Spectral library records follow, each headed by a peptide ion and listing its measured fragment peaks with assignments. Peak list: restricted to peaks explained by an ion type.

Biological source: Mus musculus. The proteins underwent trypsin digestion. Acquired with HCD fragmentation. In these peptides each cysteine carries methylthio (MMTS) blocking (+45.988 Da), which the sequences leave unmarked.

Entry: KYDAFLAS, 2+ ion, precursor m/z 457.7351
<pre>
84.081, 28 (imm. K-17)
86.097, 100 (imm. L/I)
88.040, 4 (y1-18)
106.050, 59 (y1)
120.081, 25 (imm. F)
136.076, 9 (imm. Y)
159.077, 19 (y2-18)
177.087, 26 (y2)
272.160, 12 (y3-18)
334.140, 9 (internal DAF)
350.134, 4 (internal YDA)
407.192, 2 (b3)
447.225, 4 (internal DAFL)
478.230, 6 (b4)
497.204, 4 (internal YDAF)
597.304, 5 (a5)
607.284, 3 (b5-18)
625.298, 26 (b5)
710.387, 5 (a6)
738.383, 13 (b6)
</pre>
P(correct): 0.98

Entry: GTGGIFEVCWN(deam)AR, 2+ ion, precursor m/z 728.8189
<pre>
120.081, 34 (imm. F)
131.081, 12 (a2)
141.066, 4 (b2-18)
159.076, 16 (b2)
171.113, 3 (internal GI)
175.119, 6 (y1)
198.087, 3 (b3-18)
216.098, 4 (b3)
228.134, 5 (internal GGI)
246.156, 100 (y2)
255.108, 11 (b4-18)
273.119, 19 (b4)
277.118, 6 (internal FE)
358.208, 27 (a5)
361.182, 14 (y3)
368.192, 13 (b5-18)
386.202, 7 (b5)
547.262, 4 (y4)
696.257, 22 (y5)
795.327, 25 (y6)
924.369, 36 (y7)
1071.438, 78 (y8)
1298.573, 4 (y11)
</pre>
P(correct): 0.99